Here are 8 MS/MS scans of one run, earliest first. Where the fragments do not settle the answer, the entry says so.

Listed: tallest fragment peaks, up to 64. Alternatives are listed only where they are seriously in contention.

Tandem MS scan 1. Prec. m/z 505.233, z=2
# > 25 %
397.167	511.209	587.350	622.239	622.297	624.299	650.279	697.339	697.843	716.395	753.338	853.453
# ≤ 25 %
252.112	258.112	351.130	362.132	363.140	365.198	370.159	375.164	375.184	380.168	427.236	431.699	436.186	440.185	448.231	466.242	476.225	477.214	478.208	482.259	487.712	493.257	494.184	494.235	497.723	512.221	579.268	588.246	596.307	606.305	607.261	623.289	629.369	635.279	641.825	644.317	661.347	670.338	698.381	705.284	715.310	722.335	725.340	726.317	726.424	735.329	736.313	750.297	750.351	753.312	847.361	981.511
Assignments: no assignments
Leading candidate: unidentified

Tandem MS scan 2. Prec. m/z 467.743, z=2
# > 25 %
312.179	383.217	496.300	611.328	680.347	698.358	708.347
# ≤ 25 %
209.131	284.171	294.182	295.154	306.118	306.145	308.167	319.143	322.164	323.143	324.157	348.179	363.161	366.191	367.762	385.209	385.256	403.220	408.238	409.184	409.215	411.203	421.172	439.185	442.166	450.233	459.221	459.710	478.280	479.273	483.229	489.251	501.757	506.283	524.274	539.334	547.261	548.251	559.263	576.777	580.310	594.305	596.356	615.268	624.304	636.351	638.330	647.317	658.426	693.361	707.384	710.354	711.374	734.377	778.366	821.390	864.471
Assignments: no assignments
Leading candidate: no reliable match

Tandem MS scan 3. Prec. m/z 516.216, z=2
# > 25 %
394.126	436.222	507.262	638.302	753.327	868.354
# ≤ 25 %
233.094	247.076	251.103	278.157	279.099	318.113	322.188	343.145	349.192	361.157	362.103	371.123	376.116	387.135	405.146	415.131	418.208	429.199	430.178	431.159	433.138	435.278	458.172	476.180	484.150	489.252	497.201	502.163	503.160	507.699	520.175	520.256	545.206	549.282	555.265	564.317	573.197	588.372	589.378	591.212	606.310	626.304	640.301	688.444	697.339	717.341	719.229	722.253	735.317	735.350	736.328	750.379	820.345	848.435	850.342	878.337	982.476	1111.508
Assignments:
- int. DM, 247.08
- a2, 251.10
- y2, 278.16
- b2, 279.10
- int. DMA, 318.11
- y3, 349.19
- int. MASA, 361.16
- int. DDM, 362.10
- b3-H2O, 376.12
- b3, 394.13
- int. DMAS, 405.15
- y4-H2O, 418.21
- int. DDMA, 433.14
- y4, 436.22
- y5-H2O, 489.25
- y5, 507.26
- precursor-NH3²⁺, 507.70
- y6, 638.30
- y7-H2O, 735.32
- y7, 753.33
- y8-H2O, 850.34
- y8, 868.35
Leading candidate: YDDMASAMK
P(correct): 98%
Likely interfering peptide: HALLEADVAAHQDR (3+, m/z 515.93): b3 322.19, y4 555.27, b5 564.32, y5 626.30, y6 697.34, b7 750.38, y9 982.48

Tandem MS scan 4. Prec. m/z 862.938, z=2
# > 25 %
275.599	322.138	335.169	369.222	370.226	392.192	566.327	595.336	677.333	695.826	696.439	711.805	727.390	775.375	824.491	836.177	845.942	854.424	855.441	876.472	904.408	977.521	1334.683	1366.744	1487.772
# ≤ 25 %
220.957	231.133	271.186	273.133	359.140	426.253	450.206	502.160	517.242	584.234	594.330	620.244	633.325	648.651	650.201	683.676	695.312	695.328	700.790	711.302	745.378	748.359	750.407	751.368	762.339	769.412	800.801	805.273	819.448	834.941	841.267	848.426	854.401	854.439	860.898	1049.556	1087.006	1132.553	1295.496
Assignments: no assignments
Leading candidate: no reliable match

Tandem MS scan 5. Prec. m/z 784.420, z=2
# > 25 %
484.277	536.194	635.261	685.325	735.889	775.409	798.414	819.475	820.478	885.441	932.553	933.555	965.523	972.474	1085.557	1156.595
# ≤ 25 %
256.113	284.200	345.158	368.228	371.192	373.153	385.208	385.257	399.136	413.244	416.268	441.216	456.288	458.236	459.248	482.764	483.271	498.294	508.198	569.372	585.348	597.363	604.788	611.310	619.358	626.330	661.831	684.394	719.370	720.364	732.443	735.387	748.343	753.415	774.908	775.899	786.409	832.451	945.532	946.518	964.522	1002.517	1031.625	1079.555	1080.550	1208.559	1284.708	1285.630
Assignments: no assignments
Leading candidate: not identified

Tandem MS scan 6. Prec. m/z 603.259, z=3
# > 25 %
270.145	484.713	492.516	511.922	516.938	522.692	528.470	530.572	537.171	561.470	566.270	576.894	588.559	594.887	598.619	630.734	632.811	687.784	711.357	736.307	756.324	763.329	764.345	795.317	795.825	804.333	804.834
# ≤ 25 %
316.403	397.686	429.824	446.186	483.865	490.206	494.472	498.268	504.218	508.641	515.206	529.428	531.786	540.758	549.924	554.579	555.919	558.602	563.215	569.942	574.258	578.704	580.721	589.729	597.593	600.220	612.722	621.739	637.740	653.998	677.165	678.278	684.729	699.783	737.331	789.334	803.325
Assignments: no assignments
Leading candidate: no peptide assigned

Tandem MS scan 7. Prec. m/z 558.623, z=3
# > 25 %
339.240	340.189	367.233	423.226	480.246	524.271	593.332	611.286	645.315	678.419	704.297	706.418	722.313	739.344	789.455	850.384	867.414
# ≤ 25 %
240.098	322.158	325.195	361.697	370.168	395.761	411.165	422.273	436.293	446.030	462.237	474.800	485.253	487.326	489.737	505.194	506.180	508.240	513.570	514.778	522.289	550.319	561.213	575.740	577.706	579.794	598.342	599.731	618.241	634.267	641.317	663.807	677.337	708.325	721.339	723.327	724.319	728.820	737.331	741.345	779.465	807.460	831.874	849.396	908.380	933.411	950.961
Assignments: no assignments
Leading candidate: unassigned

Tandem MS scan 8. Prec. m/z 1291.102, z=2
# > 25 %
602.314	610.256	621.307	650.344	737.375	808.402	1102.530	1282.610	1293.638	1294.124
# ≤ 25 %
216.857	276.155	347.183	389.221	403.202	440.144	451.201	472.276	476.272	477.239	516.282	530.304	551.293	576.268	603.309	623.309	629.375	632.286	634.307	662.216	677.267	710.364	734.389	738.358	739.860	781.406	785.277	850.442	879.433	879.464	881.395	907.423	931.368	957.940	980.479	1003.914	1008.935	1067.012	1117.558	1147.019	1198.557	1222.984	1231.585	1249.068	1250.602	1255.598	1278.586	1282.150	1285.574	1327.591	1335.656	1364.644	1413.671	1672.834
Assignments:
- y2, 276.16
- b3, 451.20
- y4, 476.27
- b5, 621.31
- y6, 650.34
- b6, 734.39
- y7, 737.38
- y8, 808.40
- y9, 879.43
- y10, 980.48
- y21²⁺, 1147.02
- y12, 1198.56
- y13, 1327.59
- b11-H2O, 1364.64
Leading candidate: LC(pam)YVALDFEQEM(ox)ATAASSSSLEK selected as M+1
P(correct): 90%

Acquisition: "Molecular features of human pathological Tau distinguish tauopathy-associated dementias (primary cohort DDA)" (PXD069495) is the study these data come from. The sample was prepared from Homo sapiens. Recorded for this sample: material: cerebral cortex; clinical group: chronic traumatic encephalopathy; extract: sarkosyl-insoluble fraction. Proteins were proteolysed with trypsin. Spectra were acquired on timsTOF Pro.